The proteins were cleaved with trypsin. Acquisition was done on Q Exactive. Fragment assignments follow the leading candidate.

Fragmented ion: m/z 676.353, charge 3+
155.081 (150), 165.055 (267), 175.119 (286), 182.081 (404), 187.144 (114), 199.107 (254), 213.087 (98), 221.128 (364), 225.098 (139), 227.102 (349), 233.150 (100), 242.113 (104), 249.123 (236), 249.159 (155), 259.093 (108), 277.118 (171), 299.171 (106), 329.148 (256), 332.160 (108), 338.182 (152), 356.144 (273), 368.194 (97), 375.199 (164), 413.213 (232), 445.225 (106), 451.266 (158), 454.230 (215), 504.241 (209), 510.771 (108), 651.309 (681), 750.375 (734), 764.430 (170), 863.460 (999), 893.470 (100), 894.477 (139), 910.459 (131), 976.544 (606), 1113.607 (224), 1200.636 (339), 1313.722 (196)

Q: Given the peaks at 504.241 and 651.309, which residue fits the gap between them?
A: That is a gap of 147.068, so it matches phenylalanine (F) (residue mass 147.068).

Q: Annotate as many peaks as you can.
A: 155.081 -> int(GP) | 175.119 -> y1 | 199.107 -> int(PE-CO) | 225.098 -> int(SH) | 227.102 -> int(PE) | 242.113 -> b3 | 249.123 -> int(FE-CO) | 259.093 -> int(EE) | 277.118 -> int(FE) | 338.182 -> int(LSH) | 356.144 -> int(PEE) | 375.199 -> y3 | 451.266 -> int(LLSH) | 504.241 -> y4 | 651.309 -> y5 | 750.375 -> y6 | 764.430 -> y13++ | 863.460 -> y7 | 893.470 -> y15++ | 976.544 -> y8 | 1113.607 -> y9 | 1200.636 -> y10 | 1313.722 -> y11

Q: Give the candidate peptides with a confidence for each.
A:
1. SGPEETLLSHLLVFEAER: very high

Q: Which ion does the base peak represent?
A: For m/z 863.460, the assignment is y7: the last 7 residues (LVFEAER), charge 1+.

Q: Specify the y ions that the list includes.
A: y1, y3, y4, y5, y6, y7, y8, y9, y10, y11, y13 and y15.